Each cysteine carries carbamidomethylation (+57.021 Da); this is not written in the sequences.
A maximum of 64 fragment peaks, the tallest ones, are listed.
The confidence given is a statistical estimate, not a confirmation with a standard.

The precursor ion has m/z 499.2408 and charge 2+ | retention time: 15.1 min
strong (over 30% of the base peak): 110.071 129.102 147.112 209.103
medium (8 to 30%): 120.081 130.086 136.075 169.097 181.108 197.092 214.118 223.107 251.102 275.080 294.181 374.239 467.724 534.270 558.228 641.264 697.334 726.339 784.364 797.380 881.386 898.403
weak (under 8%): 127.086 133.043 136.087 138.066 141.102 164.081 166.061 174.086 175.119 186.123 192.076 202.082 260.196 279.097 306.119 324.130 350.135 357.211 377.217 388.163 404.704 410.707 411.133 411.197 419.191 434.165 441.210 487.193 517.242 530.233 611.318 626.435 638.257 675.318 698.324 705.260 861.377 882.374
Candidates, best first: {"VNSYCNLK": "99%"}
Modifications: only the fixed ones
Precursor error: -2.8 ppm
Backbone bonds with an ion: 7 of 7
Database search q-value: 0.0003
Neutral mass: 996.467 Da
Order not shown by the fragments: none
Fragment ions:
| m/z | ion |
|---|---|
| 129.102 | y1-18 |
| 147.112 | y1 |
| 784.364 | y6 |
| 534.270 | y4 |
| 130.086 | y1-17 |
| 214.118 | b2 |
| 197.092 | b2-17 |
| 898.403 | y7 |
| 136.075 | Y immonium |
| 881.386 | y7-17 |
| 697.334 | y5 |
| 374.239 | y3 |
| 133.043 | C(cam) immonium |
| 186.123 | a2 |
| 517.242 | y4-17 |
| 388.163 | internal CNL |
| 260.196 | y2 |
| 357.211 | y3-17 |
| 411.133 | internal SYC |
Apparently also in the isolation window: HADYAM(+15.99)FK (2+), giving b2 209.103, y2 294.181, b3 324.130, b4 487.193, b5 558.228, y5 675.318, b6 705.260, y7 861.377

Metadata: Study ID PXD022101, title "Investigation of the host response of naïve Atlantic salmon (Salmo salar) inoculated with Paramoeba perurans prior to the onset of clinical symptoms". The sample analysed here came from Salmo salar. Conditions of this sample: material: blood serum. Digestion of the proteins employed trypsin. Fragmentation by HCD; spectra measured on Q Exactive.